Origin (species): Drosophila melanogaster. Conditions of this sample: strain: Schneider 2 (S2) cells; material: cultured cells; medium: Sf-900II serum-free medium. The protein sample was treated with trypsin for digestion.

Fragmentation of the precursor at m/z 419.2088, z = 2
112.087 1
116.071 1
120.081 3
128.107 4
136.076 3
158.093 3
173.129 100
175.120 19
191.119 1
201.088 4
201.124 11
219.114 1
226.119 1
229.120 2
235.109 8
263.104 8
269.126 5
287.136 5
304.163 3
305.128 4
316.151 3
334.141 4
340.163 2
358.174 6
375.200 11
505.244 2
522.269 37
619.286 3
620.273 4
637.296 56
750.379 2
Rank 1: SLDFAER
Posterior probability: 0.99
PTMs: none; Calculated mass: 836.4028 Da; Precursor error: +0.3 ppm; Explained intensity: 94%; Backbone bonds with an ion: 6 of 6; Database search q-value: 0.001; Taxon: Drosophila melanogaster; Measured neutral mass: 836.403 Da
Marked peaks:
Imm-R-NH3: 112.087
Imm-F: 120.081
y1-NH3: 158.093
a2: 173.129
y1: 175.120
internal-FA-CO: 191.119
internal-AE: 201.088
b2: 201.124
internal-FA: 219.114
internal-LD: 229.120
internal-DF-CO: 235.109
internal-DF: 263.104
y2-NH3: 287.136
y2: 304.163
b3: 316.151
internal-DFA: 334.141
y3-NH3: 358.174
y3: 375.200
y4-NH3: 505.244
y4: 522.269
y5-H2O: 619.286
y5-NH3: 620.273
y5: 637.296
y6: 750.379